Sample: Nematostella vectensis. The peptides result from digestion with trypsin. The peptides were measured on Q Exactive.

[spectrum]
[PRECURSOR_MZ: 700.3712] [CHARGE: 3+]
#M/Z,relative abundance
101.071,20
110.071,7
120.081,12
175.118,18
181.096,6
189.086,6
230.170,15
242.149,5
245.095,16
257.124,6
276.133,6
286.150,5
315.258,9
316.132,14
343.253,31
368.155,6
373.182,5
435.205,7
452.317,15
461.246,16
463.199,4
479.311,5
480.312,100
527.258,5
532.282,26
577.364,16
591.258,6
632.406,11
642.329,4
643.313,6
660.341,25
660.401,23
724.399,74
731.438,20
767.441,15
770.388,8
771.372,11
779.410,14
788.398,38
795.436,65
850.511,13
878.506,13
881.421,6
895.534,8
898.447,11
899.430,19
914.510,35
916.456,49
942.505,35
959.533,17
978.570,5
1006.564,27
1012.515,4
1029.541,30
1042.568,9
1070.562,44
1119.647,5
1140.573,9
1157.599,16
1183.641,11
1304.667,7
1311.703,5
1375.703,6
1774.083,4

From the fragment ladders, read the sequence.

Precursor neutral mass is 2098.092 Da (m/z 700.3712, charge state 3+).

In the y series, reading runs from the C-terminus and begins at water plus a proton (19.018):
y1 175.118: +156.100 = R
y ion 461.246: +286.128 = an open gap
y ion 532.282: +71.036 = A
y ion 660.341: +128.059 = Q
y ion 788.398: +128.057 = Q
y ion 916.456: +128.058 = Q
y ion 1029.541: +113.085 = L/I
y ion 1157.599: +128.058 = Q
y ion 1304.667: +147.068 = F
y ion 1375.703: +71.036 = A
Gap between the last y ion and the whole peptide (MH+): 723.40 = an open gap

b ions in order from the N-terminus, measured from a proton (1.007):
b1 343.253: +342.246 = L/I with the terminal +229.16
b2 480.312: +137.059 = H
b3 577.364: +97.052 = P
b4 724.399: +147.035 = M(+15.99)
b5 795.436: +71.037 = A
b6 942.505: +147.069 = F
b7 1070.562: +128.057 = Q
b8 1183.641: +113.079 = L/I
b9 1311.703: +128.062 = Q

These singly charged ions give only part of the sequence: (+229.16)-LHPM(+15.99)AFQLQQQA[gap 286.128]R. Any L could be I.

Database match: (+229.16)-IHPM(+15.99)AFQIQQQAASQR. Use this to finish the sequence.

286.128 = ASQ (calculated 286.128)
The peptide's calculated mass is 2098.094 Da.

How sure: near certain, 99%
Annotated peaks: b2 at 480.312, b4 at 724.399, b5 at 795.436, y8 at 916.456, b7 at 1070.562, y7 at 788.398, a6 at 914.510, b6 at 942.505, b1 at 343.253, y9 at 1029.541, b7-CH4SO at 1006.564, y5 at 532.282, y6 at 660.341, b4-CH4SO at 660.401, b5-CH4SO at 731.438, imm Q at 101.071, y8-NH3 at 899.430, y1 at 175.118, y4 at 461.246, internal PM(+15.99) at 245.095, y10 at 1157.599, b3 at 577.364, intact tag at 230.170, a2 at 452.317, a5 at 767.441, internal PM(+15.99)A at 316.132, b6-CH4SO at 878.506, imm F at 120.081, y7-NH3 at 771.372, y8-H2O at 898.447, b8 at 1183.641, a1 at 315.258, y10-NH3 at 1140.573, a7 at 1042.568, y7-H2O at 770.388, imm H at 110.071, y11 at 1304.667, y12 at 1375.703, internal QQ at 257.124, y6-NH3 at 643.313, internal PM(+15.99)AFQ at 591.258, internal FQ at 276.133, b8-CH4SO at 1119.647, b9 at 1311.703, y3-NH3 at 373.182, internal QI at 242.149, y2-NH3 at 286.150, internal PM(+15.99)AF at 463.199, y9-NH3 at 1012.515, y6-H2O at 642.329